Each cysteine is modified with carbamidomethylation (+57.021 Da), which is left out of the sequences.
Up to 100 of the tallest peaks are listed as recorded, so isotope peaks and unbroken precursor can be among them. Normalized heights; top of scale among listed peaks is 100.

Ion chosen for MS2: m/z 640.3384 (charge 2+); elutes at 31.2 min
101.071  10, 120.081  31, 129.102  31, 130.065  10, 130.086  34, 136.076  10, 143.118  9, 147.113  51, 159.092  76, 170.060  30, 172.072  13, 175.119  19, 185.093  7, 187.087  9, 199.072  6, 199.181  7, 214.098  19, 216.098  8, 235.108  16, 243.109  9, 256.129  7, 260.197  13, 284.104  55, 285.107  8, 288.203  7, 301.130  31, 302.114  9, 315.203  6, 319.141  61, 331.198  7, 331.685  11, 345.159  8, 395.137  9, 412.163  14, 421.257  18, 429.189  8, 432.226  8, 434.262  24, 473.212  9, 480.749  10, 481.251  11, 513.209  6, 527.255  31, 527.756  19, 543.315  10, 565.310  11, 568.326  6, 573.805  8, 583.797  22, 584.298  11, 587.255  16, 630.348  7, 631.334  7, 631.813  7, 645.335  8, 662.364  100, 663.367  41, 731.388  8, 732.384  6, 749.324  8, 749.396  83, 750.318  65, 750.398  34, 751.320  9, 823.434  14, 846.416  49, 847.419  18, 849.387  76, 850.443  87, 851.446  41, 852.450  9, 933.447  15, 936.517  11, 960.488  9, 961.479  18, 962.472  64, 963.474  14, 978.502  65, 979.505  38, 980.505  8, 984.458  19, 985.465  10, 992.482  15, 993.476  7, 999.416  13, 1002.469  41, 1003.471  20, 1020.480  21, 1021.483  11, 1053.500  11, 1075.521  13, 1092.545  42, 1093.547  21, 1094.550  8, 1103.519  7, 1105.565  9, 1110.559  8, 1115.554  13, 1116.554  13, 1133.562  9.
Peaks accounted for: nothing assigned
Top hit: not identified
Observed mass: 1278.662 Da

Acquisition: This one is from Prevotella intermedia ATCC 25611 = DSM 20706. Conditions of this sample: strain: ATCC 25611. The proteins were cleaved with trypsin. The instrument used was Orbitrap Fusion Lumos.